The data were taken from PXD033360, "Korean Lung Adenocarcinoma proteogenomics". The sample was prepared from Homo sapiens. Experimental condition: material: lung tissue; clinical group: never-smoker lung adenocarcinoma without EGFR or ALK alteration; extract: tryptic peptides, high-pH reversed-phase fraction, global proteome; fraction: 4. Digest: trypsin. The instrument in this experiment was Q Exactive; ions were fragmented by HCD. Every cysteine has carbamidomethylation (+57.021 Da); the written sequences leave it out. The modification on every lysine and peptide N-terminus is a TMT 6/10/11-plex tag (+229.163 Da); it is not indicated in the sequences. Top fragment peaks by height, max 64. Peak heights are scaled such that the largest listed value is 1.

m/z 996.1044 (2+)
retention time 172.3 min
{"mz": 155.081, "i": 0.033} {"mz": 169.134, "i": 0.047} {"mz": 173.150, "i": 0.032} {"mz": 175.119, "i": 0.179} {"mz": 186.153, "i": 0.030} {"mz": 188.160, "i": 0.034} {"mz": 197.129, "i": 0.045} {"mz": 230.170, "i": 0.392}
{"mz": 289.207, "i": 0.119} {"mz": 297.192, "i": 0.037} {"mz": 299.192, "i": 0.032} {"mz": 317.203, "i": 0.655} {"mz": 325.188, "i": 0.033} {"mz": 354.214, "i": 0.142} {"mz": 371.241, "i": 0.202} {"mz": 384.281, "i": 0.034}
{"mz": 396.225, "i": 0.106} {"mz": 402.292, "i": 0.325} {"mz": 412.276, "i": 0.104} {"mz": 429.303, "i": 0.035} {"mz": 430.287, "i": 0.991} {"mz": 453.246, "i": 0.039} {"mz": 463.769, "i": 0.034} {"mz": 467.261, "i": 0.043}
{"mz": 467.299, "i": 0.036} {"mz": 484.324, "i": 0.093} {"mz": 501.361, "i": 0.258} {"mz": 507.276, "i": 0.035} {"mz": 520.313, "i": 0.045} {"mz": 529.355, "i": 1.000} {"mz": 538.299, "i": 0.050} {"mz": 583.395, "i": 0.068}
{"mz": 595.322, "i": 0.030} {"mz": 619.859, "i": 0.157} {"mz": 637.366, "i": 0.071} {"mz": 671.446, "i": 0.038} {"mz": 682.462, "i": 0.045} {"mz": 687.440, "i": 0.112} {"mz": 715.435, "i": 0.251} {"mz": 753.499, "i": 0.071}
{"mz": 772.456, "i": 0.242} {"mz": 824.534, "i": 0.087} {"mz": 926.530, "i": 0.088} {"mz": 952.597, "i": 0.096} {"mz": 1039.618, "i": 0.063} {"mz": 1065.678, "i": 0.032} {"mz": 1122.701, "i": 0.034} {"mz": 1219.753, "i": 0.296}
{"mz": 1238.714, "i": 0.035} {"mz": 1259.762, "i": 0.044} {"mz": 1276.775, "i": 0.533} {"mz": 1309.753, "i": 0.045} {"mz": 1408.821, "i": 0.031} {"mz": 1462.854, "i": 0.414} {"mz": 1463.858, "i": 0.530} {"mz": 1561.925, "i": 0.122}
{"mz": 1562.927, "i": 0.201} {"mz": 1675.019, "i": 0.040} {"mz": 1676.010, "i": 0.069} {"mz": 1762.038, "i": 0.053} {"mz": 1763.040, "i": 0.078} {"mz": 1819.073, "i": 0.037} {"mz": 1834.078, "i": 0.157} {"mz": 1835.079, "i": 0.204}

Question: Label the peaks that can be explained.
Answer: 175.12 y1 | 371.24 y3 | 484.32 y4 | 583.40 y5 | 682.46 y6 | 753.50 y7 | 824.53 y8 | 952.60 y9 | 1065.68 y10 | 1122.70 y11 | 1219.75 y12 | 1276.78 y13 | 1462.85 y14 | 1561.93 y15 | 1675.02 y16 | 317.20 b1 | 430.29 b2 | 529.36 b3 | 715.44 b4 | 772.46 b5 | 926.53 b7 | 1039.62 b8 | 1238.71 b10 | 1309.75 b11 | 1408.82 b12 | 354.21 y3-NH3 | 467.30 y4-NH3 | 412.28 b2-H2O | 289.21 a1 | 402.29 a2 | 501.36 a3 | 687.44 a4 | 155.08 internal GP | 169.13 internal PV-CO | 197.13 internal PV | 325.19 internal GPGL | 396.23 internal PGLQ | 467.26 internal PGLQA | 538.30 internal PGLQAA | 230.17 cleaved tag | 1463.86 y14 iso1 | 1562.93 y15 iso1 | 1676.01 y16 iso1

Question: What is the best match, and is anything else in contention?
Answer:
  SLVWGPGLQAAVVLPVR (confidence 99%)

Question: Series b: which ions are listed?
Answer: b1, b2, b3, b4, b5, b7, b8, b10, b11 and b12.

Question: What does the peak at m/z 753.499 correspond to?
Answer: m/z: 753.499 | Ion: y7 | Description: the last 7 residues (AVVLPVR), charge 1+

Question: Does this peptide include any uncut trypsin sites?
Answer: None.

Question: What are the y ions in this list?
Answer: y1, y3, y4, y5, y6, y7, y8, y9, y10, y11, y12, y13, y14, y15 and y16.